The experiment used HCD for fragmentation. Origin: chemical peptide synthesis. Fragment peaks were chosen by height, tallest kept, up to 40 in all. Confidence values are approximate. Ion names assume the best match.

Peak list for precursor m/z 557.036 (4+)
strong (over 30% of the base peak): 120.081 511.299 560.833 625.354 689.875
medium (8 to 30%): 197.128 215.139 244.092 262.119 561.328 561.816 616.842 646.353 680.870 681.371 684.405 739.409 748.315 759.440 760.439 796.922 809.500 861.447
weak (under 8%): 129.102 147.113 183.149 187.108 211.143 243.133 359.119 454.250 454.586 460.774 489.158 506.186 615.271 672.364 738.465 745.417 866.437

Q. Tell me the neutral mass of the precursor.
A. In daltons, 2224.115, from (m/z − 1.00728) × 4.

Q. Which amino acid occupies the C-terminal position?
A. Lysine, written K.

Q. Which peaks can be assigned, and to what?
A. 120.081 Imm-F; 129.102 y(1)-18; 147.113 y(1); 215.139 a(2); 243.133 b(2); 244.092 internal NE; 262.119 internal FN; 359.119 internal NED; 460.774 y(7)^2+; 506.186 internal FNED; 511.299 y(8)^2+; 560.833 y(9)^2+; 615.271 b(5)-18; 616.842 y(10)-17^2+; 625.354 y(10)^2+; 680.870 y(11)-18^2+; 681.371 y(11)-18^2+ M+1; 689.875 y(11)^2+; 739.409 y(12)^2+; 748.315 b(6); 796.922 y(13)^2+; 861.447 y(14)^2+

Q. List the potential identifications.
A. ELFNEDVEEVTYRALRNK
Posterior probability: 0.99
Close rivals: none

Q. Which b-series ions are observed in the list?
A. b2 and b6.

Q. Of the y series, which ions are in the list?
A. y1, y7, y8, y9, y10, y11, y12, y13 and y14.